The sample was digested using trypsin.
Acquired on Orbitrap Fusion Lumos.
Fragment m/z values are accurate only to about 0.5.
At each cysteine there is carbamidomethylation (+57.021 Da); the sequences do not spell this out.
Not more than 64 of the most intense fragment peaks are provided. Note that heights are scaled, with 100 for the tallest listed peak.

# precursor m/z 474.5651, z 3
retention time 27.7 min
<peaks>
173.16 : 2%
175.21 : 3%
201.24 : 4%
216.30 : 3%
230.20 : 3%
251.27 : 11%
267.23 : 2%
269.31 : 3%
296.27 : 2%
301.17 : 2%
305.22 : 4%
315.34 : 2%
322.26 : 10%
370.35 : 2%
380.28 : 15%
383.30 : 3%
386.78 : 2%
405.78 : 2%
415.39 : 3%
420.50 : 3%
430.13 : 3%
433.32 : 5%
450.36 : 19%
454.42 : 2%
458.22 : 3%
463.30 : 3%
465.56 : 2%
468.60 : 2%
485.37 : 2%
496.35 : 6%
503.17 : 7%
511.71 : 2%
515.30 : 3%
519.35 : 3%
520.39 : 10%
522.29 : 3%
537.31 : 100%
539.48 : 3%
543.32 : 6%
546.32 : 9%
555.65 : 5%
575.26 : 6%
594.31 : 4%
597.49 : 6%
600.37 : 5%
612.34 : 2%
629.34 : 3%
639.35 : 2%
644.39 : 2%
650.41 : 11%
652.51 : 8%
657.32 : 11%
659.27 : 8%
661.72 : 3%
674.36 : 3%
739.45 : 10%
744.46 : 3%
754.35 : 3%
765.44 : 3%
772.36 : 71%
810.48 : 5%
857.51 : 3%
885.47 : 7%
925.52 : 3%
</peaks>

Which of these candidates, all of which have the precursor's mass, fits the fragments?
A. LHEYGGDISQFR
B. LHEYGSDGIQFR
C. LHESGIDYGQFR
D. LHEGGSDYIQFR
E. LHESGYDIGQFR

A fits best. Ion types: b and y; matched: 16 for A, 8 for B, 6 for C, 6 for D and 6 for E.

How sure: 99%
Fragment annotation:
- y1, 175.21
- y2, 322.26
- y3, 450.36
- y4, 537.31
- y5, 650.41
- y6, 765.44
- y6++, 383.30
- b2, 251.27
- b3, 380.28
- b4, 543.32
- b5, 600.37
- b6, 657.32
- b7, 772.36
- b7++, 386.78
- b8, 885.47
- y2-NH3, 305.22
- y3-NH3, 433.32
- y4-H2O, 519.35
- y4-NH3, 520.39
- b6-H2O, 639.35
- b7-H2O, 754.35